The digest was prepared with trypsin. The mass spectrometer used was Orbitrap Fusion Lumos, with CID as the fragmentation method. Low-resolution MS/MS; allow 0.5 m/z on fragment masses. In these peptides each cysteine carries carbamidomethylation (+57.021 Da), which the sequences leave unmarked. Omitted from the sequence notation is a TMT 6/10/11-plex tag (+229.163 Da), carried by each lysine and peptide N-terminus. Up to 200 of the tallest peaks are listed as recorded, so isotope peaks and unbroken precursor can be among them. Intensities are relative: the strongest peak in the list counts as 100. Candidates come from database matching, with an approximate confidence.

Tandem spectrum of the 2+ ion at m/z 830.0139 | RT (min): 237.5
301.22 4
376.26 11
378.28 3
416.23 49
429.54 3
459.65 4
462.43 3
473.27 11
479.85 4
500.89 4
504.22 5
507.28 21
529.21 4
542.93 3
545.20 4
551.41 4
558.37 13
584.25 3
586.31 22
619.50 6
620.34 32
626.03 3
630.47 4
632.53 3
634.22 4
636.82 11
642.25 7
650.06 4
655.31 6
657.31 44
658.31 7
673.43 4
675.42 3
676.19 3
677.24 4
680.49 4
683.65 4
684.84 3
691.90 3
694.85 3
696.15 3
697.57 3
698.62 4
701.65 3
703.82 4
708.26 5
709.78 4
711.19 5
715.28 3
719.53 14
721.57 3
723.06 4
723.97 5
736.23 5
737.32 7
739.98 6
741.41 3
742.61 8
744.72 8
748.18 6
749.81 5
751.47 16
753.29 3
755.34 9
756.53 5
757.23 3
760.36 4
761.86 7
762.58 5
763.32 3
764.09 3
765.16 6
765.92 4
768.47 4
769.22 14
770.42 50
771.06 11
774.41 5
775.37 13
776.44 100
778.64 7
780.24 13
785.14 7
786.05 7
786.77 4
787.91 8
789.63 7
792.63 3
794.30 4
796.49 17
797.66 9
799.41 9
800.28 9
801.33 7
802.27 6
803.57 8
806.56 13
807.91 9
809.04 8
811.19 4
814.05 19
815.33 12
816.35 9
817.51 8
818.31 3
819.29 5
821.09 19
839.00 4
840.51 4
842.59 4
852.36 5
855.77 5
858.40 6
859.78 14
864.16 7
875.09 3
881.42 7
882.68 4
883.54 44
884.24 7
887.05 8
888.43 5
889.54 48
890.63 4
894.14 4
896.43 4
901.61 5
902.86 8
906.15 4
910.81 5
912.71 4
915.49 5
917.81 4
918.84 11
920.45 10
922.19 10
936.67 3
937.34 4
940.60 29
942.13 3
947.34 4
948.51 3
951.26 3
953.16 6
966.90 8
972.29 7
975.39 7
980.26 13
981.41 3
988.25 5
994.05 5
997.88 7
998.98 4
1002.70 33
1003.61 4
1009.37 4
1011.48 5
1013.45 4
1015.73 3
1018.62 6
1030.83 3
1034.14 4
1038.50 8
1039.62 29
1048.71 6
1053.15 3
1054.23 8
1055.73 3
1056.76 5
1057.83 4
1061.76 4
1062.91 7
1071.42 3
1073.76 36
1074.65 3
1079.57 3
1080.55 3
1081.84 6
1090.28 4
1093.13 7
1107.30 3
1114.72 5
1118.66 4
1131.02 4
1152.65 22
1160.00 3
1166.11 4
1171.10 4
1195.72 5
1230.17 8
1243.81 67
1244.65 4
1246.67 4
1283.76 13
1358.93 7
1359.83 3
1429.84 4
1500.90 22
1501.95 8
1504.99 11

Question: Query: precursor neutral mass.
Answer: It is 1658.013 Da, since (m/z − 1.00728) × 2 gives that value.

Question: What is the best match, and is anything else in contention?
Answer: ADGLAIIGVLMK, probability 99%

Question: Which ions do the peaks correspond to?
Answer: 301.22 (b(1)) | 376.26 (y(1)) | 416.23 (b(2)) | 473.27 (b(3)) | 507.28 (y(2)) | 558.37 (a(4)) | 586.31 (b(4)) | 620.34 (y(3)) | 657.31 (b(5)) | 658.31 (b(5) isotope) | 719.53 (y(4)) | 770.42 (b(6)) | 776.44 (y(5)) | 821.09 (prec-H2O++) | 883.54 (b(7)) | 889.54 (y(6)) | 890.63 (y(6) isotope) | 940.60 (b(8)) | 1002.70 (y(7)) | 1003.61 (y(7) isotope) | 1039.62 (b(9)) | 1073.76 (y(8)) | 1074.65 (y(8) isotope) | 1152.65 (b(10)) | 1243.81 (y(10)) | 1244.65 (y(10) isotope) | 1283.76 (b(11))

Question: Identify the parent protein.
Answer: Carbonic anhydrase 1 (Ca1, B0BNN3), residues 139 to 150.

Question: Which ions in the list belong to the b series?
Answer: b1, b2, b3, b4, b5, b6, b7, b8, b9, b10 and b11.

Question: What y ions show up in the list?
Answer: y1, y2, y3, y4, y5, y6, y7, y8 and y10.